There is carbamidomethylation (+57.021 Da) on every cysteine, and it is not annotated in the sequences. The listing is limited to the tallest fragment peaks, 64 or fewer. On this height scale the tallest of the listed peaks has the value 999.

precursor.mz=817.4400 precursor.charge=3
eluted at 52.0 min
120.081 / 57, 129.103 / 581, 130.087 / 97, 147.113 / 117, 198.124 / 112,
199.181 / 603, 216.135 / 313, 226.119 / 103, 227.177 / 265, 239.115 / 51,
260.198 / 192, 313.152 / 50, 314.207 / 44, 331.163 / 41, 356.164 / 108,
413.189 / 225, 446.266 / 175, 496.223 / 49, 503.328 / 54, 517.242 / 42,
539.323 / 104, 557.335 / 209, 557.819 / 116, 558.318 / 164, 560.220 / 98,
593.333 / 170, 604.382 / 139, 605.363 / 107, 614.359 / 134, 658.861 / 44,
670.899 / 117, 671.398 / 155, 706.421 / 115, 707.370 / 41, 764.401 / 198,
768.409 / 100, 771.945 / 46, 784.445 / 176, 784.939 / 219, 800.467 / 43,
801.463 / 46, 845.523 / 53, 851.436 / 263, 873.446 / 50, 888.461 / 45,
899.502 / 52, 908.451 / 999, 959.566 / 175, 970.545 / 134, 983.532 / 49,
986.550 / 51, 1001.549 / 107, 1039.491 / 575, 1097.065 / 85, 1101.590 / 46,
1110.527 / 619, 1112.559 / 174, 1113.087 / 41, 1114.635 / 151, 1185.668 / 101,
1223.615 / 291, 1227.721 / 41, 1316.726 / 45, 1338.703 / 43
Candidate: LLSKDWKDKLLAMGSGNFGEIK (90%)
Modified residues: none
Error: -2.3 ppm
Matched intensity: 74%
Backbone bonds with an ion: 16 of 21
From protein: Transcription factor SOX-5 (SOX5, P35711)
Protein's organism: Homo sapiens
Residues the ladder does not order: K4-D5, W6-D8, G19-E20
Assignments:
120.081 → immonium F
129.103 → y1-H2O
130.087 → y1-NH3
147.113 → y1
198.124 → int(SK-H2O)
199.181 → a2
216.135 → int(SK)
227.177 → b2
260.198 → y2
313.152 → int(SKD-H2O)
314.207 → b3
331.163 → int(SKD)
446.266 → y4
517.242 → int(SKDW)
539.323 → b5-H2O
557.335 → b5
557.819 → b9²⁺
593.333 → y5
605.363 → b10-H2O²⁺
614.359 → b10²⁺
670.899 → b11²⁺
671.398 → b11²⁺+i
706.421 → b12²⁺
707.370 → y6
764.401 → y7
771.945 → b13²⁺
800.467 → b14²⁺
851.436 → y8
908.451 → y9
986.550 → b8
1039.491 → y10
1110.527 → y11
1112.559 → y20²⁺
1114.635 → b9
1223.615 → y12
1227.721 → b10

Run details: Source species: Homo sapiens. Protein digestion was performed with trypsin. Fragmentation was carried out by HCD.